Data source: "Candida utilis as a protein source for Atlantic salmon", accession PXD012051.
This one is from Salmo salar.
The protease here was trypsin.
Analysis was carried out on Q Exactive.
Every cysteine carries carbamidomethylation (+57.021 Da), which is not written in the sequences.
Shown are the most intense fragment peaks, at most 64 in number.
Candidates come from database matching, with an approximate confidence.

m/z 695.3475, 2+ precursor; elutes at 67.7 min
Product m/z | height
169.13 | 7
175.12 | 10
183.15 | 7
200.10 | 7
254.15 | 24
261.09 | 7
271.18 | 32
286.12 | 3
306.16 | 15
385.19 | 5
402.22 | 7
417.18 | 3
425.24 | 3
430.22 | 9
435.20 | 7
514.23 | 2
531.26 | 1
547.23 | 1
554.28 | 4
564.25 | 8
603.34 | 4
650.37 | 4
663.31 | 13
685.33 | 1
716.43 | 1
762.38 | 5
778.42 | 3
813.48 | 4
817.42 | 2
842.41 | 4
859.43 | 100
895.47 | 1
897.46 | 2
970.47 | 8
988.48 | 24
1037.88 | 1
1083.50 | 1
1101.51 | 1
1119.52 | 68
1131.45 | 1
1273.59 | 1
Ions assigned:
- y1, 175.12
- b2-NH3, 254.15
- int. ME, 261.09
- b2, 271.18
- y2, 306.16
- b3-NH3, 385.19
- b3, 402.22
- int. EPVV, 425.24
- y7 2+, 430.22
- y3, 435.20
- b4-NH3, 514.23
- b4, 531.26
- int. PVVEE, 554.28
- y4, 564.25
- y5, 663.31
- y6, 762.38
- y7-NH3, 842.41
- y7, 859.43
- y8-H2O, 970.47
- y8, 988.48
- y9-H2O, 1101.51
- y9, 1119.52
- y10-NH3, 1273.59
Possible sequences:
* VK(+43.01)MEPVVEEMR (50%)
* (+43.01)-VKMEPVVEEMR (35%)
The peaks do not settle the modification site.
Source protein: Apolipoprotein A-I (APOA1, B5XBH3) | Protein positions: 159-169